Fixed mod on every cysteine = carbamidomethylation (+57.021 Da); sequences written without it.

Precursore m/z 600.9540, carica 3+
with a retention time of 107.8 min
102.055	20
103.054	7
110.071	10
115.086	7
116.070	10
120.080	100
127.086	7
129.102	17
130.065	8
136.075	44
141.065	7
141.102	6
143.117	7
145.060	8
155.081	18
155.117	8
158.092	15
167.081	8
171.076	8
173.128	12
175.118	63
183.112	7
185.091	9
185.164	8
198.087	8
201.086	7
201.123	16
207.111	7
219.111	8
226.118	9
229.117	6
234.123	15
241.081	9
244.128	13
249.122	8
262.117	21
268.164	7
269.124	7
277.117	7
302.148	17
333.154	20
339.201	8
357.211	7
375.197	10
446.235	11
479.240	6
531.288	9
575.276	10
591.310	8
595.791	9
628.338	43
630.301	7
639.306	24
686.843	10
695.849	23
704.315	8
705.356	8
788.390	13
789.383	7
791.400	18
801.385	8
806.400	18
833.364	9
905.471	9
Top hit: NFAFIVFEEEEAAER
Match confidence: 0.99
Modified residues: none
Elemental formula: C82H117N19O27
Mass error: +2.0 ppm
Matched intensity: 34%
Backbone bonds with an ion: 8 of 14
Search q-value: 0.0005
Neutral mass: 1799.840 Da
Order taken from the database: N1-F2, F4-E8, A13-E14
Annotated peaks: {"175.118": "y1", "375.197": "y3", "446.235": "y4", "575.276": "y5", "704.315": "y6", "833.364": "y7", "262.117": "b2", "333.154": "b3", "158.092": "y1-NH3", "234.123": "a2", "102.055": "Imm-E", "120.080": "Imm-F"}

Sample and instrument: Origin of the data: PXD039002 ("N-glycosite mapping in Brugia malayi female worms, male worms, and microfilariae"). Biological source: Brugia malayi. Experimental condition: material: microfilariae; time: microfilariae; treatment: PNGase F deglycosylation in 18O water; extract: total tryptic peptides (no enrichment). Peptides were generated by digestion with trypsin. Instrument used: Q Exactive. Fragmentation used: HCD.